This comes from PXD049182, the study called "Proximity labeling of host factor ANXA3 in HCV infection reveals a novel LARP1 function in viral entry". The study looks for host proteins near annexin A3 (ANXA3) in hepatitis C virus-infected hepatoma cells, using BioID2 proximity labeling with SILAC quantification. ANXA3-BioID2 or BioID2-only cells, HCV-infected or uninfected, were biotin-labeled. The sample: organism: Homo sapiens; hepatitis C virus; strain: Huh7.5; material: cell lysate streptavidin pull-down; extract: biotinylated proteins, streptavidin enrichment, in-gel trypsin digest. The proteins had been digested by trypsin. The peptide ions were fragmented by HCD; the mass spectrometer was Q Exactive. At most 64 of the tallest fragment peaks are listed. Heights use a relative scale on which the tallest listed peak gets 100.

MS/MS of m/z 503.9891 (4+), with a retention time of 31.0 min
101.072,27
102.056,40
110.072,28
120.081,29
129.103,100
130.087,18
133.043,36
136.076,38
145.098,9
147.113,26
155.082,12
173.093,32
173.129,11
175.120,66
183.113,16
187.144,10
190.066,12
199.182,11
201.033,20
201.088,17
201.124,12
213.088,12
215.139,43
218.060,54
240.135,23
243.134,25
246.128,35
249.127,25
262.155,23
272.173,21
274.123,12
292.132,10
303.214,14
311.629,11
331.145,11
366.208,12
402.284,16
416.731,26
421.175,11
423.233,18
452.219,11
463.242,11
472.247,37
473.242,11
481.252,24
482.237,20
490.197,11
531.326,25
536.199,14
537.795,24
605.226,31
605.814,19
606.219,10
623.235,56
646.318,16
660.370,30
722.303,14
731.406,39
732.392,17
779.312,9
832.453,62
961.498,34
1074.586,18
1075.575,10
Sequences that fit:
#1 KM[Dioxidation]EDSVGC[Carbamidomethyl]LETAEEVKR [fairly confident, 90%]
PTMs: dioxidation on M2 and carbamidomethylation on C8; Molecular formula: C80H137N23O33S2; Mass error: +4.1 ppm; Bond coverage: 14 of 16; Measured neutral mass: 2011.927 Da; Residues whose order the peaks leave open: K1-M2, G7-C8
Ion assignments: y1 = 175.12; y2 = 303.21; y3 = 402.28; y4 = 531.33; y5 = 660.37; y6 = 731.41; y6²⁺ = 366.21; y7 = 832.45; y7²⁺ = 416.73; y8 = 961.50; y8²⁺ = 481.25; y9 = 1074.59; y9²⁺ = 537.80; y11²⁺ = 646.32; b2 = 292.13; b3 = 421.18; b4 = 536.20; b5 = 623.24; b6 = 722.30; y8-H2O²⁺ = 472.25; b2-H2O = 274.12; b5-H2O = 605.23; internal-GC[Carbamidomethyl]L = 331.15; immonium E = 102.06; immonium C(cam) = 133.04